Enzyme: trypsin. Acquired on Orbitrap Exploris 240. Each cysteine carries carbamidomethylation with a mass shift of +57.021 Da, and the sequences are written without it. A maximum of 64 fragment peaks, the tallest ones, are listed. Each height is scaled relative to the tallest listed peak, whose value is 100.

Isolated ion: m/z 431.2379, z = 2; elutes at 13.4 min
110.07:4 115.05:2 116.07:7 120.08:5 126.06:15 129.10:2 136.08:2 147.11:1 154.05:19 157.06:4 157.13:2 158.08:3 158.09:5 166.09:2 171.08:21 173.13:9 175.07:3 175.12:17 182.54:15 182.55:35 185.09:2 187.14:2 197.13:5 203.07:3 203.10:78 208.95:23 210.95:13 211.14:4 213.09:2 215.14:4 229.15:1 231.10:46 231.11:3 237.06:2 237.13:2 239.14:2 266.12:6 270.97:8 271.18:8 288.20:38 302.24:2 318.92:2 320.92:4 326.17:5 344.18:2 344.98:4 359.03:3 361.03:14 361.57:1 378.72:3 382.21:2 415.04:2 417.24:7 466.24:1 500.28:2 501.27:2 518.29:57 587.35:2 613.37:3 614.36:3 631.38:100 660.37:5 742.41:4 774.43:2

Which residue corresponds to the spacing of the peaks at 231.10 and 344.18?
Taking the difference yields 113.08, in agreement with leucine or isoleucine (L/I), residue mass 113.08.

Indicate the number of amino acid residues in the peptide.
7 amino acid residues.

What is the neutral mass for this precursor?
With 1.00728 as the proton mass, (m/z − 1.00728) × 2 = 860.461 Da.

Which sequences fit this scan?
TEITELR, good, 85%

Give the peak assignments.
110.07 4 n/a
115.05 2 n/a
116.07 7 n/a
120.08 5 n/a
126.06 15 n/a
129.10 2 n/a
136.08 2 n/a
147.11 1 n/a
154.05 19 n/a
157.06 4 n/a
157.13 2 n/a
158.08 3 n/a
158.09 5 y1-NH3
166.09 2 n/a
171.08 21 n/a
173.13 9 n/a
175.07 3 n/a
175.12 17 y1
182.54 15 n/a
182.55 35 n/a
185.09 2 n/a
187.14 2 int(IT-CO)
197.13 5 int(IT-H2O)
203.07 3 n/a
203.10 78 a2
208.95 23 n/a
210.95 13 n/a
211.14 4 n/a
213.09 2 b2-H2O
215.14 4 int(IT)
229.15 1 n/a
231.10 46 b2
231.11 3 n/a
237.06 2 n/a
237.13 2 n/a
239.14 2 n/a
266.12 6 n/a
270.97 8 n/a
271.18 8 y2-NH3
288.20 38 y2
302.24 2 n/a
318.92 2 n/a
320.92 4 n/a
326.17 5 b3-H2O
344.18 2 b3
344.98 4 n/a
359.03 3 n/a
361.03 14 n/a
361.57 1 n/a
378.72 3 n/a
382.21 2 n/a
415.04 2 n/a
417.24 7 y3
466.24 1 n/a
500.28 2 y4-H2O
501.27 2 y4-NH3
518.29 57 y4
587.35 2 n/a
613.37 3 y5-H2O
614.36 3 n/a
631.38 100 y5
660.37 5 n/a
742.41 4 y6-H2O
774.43 2 n/a

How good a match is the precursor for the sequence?
Expected m/z 431.2374; deviation +1.0 ppm.

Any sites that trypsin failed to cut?
None.